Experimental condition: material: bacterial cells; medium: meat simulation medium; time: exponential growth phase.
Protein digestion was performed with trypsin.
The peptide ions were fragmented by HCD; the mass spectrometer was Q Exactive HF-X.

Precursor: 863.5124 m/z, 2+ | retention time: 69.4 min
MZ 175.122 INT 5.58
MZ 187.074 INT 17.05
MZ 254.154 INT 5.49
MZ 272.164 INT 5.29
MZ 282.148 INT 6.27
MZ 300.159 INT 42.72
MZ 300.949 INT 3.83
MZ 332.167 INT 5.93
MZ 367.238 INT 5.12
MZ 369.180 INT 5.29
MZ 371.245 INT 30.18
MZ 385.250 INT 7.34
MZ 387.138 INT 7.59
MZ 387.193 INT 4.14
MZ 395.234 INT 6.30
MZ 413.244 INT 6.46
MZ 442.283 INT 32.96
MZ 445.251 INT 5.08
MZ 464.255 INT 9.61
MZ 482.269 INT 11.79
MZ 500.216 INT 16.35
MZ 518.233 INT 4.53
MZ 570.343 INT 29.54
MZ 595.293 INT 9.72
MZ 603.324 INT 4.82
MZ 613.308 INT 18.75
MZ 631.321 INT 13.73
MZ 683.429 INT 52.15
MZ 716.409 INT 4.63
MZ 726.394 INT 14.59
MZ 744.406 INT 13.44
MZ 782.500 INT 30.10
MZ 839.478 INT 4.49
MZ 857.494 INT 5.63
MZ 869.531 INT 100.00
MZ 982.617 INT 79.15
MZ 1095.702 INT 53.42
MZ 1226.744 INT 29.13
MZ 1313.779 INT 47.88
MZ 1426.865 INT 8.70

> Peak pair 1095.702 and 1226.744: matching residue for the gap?
Observed 131.042, residue mass 131.040, matched to methionine (M).

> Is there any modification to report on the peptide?
The answer is no.

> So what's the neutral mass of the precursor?
Neutral mass: 1725.010 Da; formula: (m/z − 1.00728) × 2.

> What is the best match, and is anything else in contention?
EGLLSMLLSVLQAPVR
ID confidence: secure

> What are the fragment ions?
175.122 [y1] | 371.245 [y3] | 442.283 [y4] | 570.343 [y5] | 683.429 [y6] | 782.500 [y7] | 869.531 [y8] | 982.617 [y9] | 1095.702 [y10] | 1226.744 [y11] | 1313.779 [y12] | 1426.865 [y13] | 187.074 [b2] | 300.159 [b3] | 413.244 [b4] | 631.321 [b6] | 744.406 [b7] | 857.494 [b8] | 282.148 [b3-H2O] | 395.234 [b4-H2O] | 482.269 [b5-H2O] | 613.308 [b6-H2O] | 726.394 [b7-H2O] | 839.478 [b8-H2O] | 272.164 [a3] | 385.250 [a4] | 603.324 [a6] | 716.409 [a7] | 332.167 [LSM internal] | 445.251 [LLSM internal]

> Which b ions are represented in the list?
b2, b3, b4, b6, b7 and b8.

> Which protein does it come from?
Large ribosomal subunit protein uL10 (rplJ, A0A2R7ZTL2, Carnobacterium divergens), residues 134 to 149; number of other genes with the same peptide: 1.

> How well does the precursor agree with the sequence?
The calculated m/z comes out at 863.5002, for an error of +14.1 ppm.

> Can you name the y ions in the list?
y1, y3, y4, y5, y6, y7, y8, y9, y10, y11, y12 and y13.